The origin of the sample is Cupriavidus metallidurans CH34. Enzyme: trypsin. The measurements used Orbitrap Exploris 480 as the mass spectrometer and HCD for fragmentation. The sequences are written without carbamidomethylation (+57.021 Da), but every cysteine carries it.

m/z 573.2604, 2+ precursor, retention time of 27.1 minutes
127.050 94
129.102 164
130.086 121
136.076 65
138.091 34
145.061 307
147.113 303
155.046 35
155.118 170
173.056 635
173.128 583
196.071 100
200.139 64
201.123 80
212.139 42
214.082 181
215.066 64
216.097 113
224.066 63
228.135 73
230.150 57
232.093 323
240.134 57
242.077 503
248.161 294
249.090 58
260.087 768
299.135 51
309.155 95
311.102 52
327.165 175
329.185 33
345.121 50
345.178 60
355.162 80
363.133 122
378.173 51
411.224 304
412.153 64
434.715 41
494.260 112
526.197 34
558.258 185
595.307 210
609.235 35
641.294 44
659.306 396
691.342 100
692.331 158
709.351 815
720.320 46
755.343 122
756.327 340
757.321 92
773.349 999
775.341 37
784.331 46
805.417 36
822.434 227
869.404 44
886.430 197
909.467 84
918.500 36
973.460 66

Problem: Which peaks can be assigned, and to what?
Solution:
y1: 147.113
y2: 248.161
y3: 411.224
y4: 558.258
y5: 659.306
y6: 773.349
y7: 886.430
y8: 973.460
b2: 173.056
b3: 260.087
y1-H2O: 129.102
y1-NH3: 130.086
y2-H2O: 230.150
y4-CH4SO: 494.260
y5-CH4SO: 595.307
y5-H2O: 641.294
y6-CH4SO: 709.351
y6-H2O: 755.343
y6-NH3: 756.327
y6-H2O^2: 378.173
y7-CH4SO: 822.434
y7-NH3: 869.404
y7-H2O^2: 434.715
y8-CH4SO: 909.467
b2-H2O: 155.046
b3-H2O: 242.077
b4-H2O: 355.162
a2: 145.061
a3: 232.093
int SI-CO: 173.128
int IN-CO: 200.139
int SI: 201.123
int NT: 216.097
int IN: 228.135
int TM[Oxidation]: 249.090
int NTM[Oxidation]-H2O: 345.121
int NTM[Oxidation]: 363.133
int TM[Oxidation]Y: 412.153
int NTM[Oxidation]Y: 526.197
immonium Y: 136.076

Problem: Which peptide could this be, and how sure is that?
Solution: DGSINTM[Oxidation]YTK
Probability correct: 99%